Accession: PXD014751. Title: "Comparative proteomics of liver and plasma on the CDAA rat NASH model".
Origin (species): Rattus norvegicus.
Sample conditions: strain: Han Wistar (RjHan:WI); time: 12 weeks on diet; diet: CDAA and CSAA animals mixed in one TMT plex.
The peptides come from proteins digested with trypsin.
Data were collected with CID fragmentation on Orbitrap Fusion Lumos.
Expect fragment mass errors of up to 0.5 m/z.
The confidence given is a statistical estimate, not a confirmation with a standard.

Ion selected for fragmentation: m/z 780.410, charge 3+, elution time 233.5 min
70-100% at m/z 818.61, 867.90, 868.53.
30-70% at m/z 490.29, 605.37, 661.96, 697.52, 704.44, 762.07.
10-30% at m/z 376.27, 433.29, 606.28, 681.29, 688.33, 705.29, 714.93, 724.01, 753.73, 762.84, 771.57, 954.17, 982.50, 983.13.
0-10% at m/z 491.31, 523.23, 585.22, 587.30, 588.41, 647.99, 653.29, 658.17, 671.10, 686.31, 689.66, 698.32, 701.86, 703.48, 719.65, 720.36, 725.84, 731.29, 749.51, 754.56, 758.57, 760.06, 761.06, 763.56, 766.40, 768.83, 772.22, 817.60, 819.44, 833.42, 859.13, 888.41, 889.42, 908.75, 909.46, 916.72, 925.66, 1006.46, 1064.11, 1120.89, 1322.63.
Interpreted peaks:
376.27,y1 +K[+229.1629]
433.29,y2 +G
490.29,y3 +G
605.37,y4 +D
704.44,y5 +V
817.60,y6 +L
1322.63,b10
661.96,b10++
697.52,b11++ +A
762.07,b12++ +E
818.61,b13++ +L
867.90,b14++ +V
925.66,b15++ +D
954.17,b16++ +G
587.30,y4-H2O
859.13,b14-H2O++
688.33,y11++ or b11-H2O++
982.50,b17++ or y17++
491.31,y3 iso1
606.28,y4 iso1
705.29,y5 iso1
Rank 1: [+229.1629]-M[+15.9949]ASGPYLDEIAELVDGGK[+229.1629]
Chance of being right: 0.95
Mods: a TMT 6/10/11-plex tag on the N-terminus, oxidation on M1 and a TMT 6/10/11-plex tag on K18 | Calculated monoisotopic mass: 2338.2132 Da | Share of listed intensity explained: 59% | Cleavages seen: 8 of 17 | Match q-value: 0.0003 | From protein: Reticulon 4 interacting protein 1 (Rtn4ip1, A0ABK0LH61) | Precursor neutral mass: 2338.208 Da | Specificity: one end was not made by the enzyme